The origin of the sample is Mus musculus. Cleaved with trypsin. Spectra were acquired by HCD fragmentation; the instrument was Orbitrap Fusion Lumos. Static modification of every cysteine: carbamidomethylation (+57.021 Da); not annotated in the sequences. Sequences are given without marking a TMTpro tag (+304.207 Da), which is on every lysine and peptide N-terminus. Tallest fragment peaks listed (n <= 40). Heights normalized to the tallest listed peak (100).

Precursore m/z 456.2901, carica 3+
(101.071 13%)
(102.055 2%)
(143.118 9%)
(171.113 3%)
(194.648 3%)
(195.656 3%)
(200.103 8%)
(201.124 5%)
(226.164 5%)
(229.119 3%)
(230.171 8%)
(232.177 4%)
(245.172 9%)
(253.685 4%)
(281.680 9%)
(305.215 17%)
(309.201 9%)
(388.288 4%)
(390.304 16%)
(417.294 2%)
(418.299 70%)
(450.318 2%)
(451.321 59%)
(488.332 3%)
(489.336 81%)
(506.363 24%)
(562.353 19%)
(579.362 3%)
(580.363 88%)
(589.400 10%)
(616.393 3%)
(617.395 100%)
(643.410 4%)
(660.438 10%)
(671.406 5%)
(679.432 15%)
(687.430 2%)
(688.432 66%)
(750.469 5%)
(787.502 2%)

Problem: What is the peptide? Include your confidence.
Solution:
- IAQAVEK (0.99)

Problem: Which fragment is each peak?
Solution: 451.32 -> y(1), 226.16 -> y(1)++, 580.36 -> y(2), 679.43 -> y(3), 750.47 -> y(4), 418.30 -> b(1), 489.34 -> b(2), 617.40 -> b(3), 688.43 -> b(4), 787.50 -> b(5), 562.35 -> y(2)-H2O, 281.68 -> y(2)-H2O++, 671.41 -> b(4)-NH3, 390.30 -> a(1), 589.40 -> a(3), 660.44 -> a(4), 143.12 -> int(AV-CO), 171.11 -> int(AV), 200.10 -> int(AQ), 201.12 -> int(VE-CO), 229.12 -> int(VE), 101.07 -> imm(Q), 102.06 -> imm(E), 305.22 -> intact tag